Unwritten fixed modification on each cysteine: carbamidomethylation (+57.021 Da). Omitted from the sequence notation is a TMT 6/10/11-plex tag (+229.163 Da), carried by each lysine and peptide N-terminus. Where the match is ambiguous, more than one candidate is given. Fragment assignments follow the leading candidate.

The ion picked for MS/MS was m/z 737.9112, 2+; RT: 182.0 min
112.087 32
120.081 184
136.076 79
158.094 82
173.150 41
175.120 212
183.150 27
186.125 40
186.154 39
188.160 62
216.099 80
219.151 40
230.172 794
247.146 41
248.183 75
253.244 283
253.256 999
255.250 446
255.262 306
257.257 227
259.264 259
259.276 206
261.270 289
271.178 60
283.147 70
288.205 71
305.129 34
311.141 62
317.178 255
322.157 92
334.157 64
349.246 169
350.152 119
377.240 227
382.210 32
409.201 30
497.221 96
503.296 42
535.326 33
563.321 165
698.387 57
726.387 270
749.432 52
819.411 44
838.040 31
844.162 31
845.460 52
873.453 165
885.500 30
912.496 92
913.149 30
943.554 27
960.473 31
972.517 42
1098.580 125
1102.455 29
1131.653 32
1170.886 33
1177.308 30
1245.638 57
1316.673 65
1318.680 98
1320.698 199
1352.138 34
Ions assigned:
  175.120 y1 +R
  288.205 y2 +L
  503.296 y4 +SQ
  749.432 y6 +FV
  912.496 y7 +Y
  1098.580 y8 +W
  377.240 b1 +F
  563.321 b2 +W
  726.387 b3 +Y
  873.453 b4 +F
  972.517 b5 +V
  158.094 y1-NH3
  271.178 y2-NH3
  349.246 a1
  535.326 a2
  698.387 a3
  845.460 a4
  497.221 internal WYF
  112.087 imm(R-NH3)
  120.081 imm(F)
  136.076 imm(Y)
  230.172 whole tag
Candidates, best first:
* FWYFVSQLR [99%]
Theoretical neutral mass: 1473.7972 Da; Mass error: +7.2 ppm; Share of listed intensity explained: 38%; Backbone bonds with an ion: 7 of 8; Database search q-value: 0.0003; Neutral mass: 1473.808 Da; Residues whose order the peaks leave open: S6-Q7

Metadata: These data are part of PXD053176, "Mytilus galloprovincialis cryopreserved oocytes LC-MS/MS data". The sample under study is from Mytilus galloprovincialis. Conditions of this sample: material: oocytes; multiplexed conditions: seawater control, DMSO 1.5 M, ethylene glycol 1.5 M, each cryoprotectant with flash freezing or monitored slow freezing; fraction: 8. The digesting enzyme was trypsin. Instrument used: LTQ Orbitrap Elite.